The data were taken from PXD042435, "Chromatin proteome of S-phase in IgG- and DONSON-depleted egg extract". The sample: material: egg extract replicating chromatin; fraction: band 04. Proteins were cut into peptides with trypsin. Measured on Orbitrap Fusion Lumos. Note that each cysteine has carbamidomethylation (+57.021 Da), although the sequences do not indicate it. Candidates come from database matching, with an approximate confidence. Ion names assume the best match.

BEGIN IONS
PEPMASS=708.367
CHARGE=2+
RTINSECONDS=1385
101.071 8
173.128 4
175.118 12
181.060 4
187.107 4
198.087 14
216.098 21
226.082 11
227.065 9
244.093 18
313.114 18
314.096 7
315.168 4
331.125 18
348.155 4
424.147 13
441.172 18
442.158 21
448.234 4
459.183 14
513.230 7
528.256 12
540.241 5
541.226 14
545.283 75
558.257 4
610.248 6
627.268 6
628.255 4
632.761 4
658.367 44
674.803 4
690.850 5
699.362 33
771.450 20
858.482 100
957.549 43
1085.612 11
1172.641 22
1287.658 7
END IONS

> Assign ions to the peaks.
101.071 [a1]; 175.118 [y1]; 187.107 [internal VS]; 216.098 [a2]; 226.082 [b2-H2O]; 227.065 [b2-NH3]; 244.093 [b2]; 313.114 [b3-H2O]; 314.096 [b3-NH3]; 315.168 [internal SQV]; 331.125 [b3]; 441.172 [b4-H2O]; 442.158 [b4-NH3]; 448.234 [y3]; 459.183 [b4]; 528.256 [y4-NH3]; 540.241 [b5-H2O]; 541.226 [b5-NH3]; 545.283 [y4]; 558.257 [b5]; 627.268 [b6-H2O]; 628.255 [b6-NH3]; 658.367 [y5]; 699.362 [p-H2O 2+]; 771.450 [y6]; 858.482 [y7]; 957.549 [y8]; 1085.612 [y9]; 1172.641 [y10]; 1287.658 [y11]

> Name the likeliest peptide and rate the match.
QDSQVSILPSWR
How sure: 0.99

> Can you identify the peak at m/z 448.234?
The peak at m/z 448.234 is the ion y3, which here means the last 3 residues (SWR), charge 1+.

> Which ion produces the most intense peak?
The peak at m/z 858.482 is the ion y7, which here means the last 7 residues (SILPSWR), charge 1+.

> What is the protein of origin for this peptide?
MGC83295 protein (nup205.S, Q642R6), residues 1796 to 1807 (other genes whose proteins hold it: 1).

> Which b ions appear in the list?
b2, b3, b4 and b5.